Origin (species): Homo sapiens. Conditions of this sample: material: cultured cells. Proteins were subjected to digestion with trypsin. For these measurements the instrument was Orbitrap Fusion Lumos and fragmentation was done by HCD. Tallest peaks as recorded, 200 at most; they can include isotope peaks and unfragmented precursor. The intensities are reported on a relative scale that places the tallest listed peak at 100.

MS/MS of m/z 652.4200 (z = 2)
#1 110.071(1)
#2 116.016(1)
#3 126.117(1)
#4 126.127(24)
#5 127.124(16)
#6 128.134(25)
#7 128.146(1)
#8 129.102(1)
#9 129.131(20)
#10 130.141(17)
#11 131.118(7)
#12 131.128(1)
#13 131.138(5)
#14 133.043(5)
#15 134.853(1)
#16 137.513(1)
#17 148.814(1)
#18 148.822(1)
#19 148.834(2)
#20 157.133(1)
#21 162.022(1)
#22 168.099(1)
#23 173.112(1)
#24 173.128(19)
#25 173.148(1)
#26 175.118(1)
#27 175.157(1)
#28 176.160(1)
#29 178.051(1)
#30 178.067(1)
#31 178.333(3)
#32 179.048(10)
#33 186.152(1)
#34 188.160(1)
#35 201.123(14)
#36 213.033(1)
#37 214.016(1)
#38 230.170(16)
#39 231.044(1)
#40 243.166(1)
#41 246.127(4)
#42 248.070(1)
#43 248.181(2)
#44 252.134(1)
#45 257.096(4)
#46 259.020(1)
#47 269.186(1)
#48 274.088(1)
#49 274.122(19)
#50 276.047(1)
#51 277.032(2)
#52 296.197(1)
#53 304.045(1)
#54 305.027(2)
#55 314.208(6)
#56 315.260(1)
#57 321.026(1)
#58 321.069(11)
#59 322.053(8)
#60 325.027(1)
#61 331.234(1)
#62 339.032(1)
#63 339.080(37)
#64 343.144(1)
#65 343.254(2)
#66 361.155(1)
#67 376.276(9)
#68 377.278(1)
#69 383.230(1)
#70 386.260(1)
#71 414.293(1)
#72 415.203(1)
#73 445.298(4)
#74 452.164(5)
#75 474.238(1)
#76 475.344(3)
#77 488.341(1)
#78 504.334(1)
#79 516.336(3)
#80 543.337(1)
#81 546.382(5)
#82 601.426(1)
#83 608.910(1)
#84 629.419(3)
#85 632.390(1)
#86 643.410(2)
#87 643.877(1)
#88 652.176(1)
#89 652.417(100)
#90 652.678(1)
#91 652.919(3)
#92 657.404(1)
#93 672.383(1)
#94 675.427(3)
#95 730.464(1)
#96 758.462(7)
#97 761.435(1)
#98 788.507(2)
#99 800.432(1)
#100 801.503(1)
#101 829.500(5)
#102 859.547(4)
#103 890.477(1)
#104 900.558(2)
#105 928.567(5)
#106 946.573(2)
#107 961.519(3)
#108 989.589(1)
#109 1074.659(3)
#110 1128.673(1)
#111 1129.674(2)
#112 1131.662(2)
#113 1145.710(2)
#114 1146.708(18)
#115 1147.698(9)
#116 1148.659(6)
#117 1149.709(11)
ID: SK[TMT6plex]ALEAVK[TMT6plex]
Assignment confidence: almost certain, 99%
Could also be: -
Formula: C53[13C]8H108N12[15N]2O16; Theoretical neutral mass: 1302.8277 Da; Mass error: -1.7 ppm; Bonds covered: 7 of 7; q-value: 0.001; Protein: Aldo-keto reductase family 1 member C2 (AKR1C2, P52895); Position in protein: 32-39; Organism: Homo sapiens; Precursor neutral mass: 1302.825 Da
Assigned peaks: 126.12 tag reporter; 126.13 tag reporter; 127.12 tag reporter; 128.13 tag reporter; 129.13 tag reporter; 130.14 tag reporter; 131.14 tag reporter; 230.17 cleaved tag; 376.28 y1; 377.28 y1+i; 445.30 b2; 475.34 y2; 488.34 a3; 516.34 b3; 546.38 y3; 601.43 a4; 608.91 y7²⁺; 629.42 b4; 652.42 precursor²⁺; 652.92 precursor²⁺+i; 675.43 y4; 730.46 a5; 758.46 b5; 788.51 y5; 801.50 a6; 829.50 b6; 859.55 y6; 928.57 b7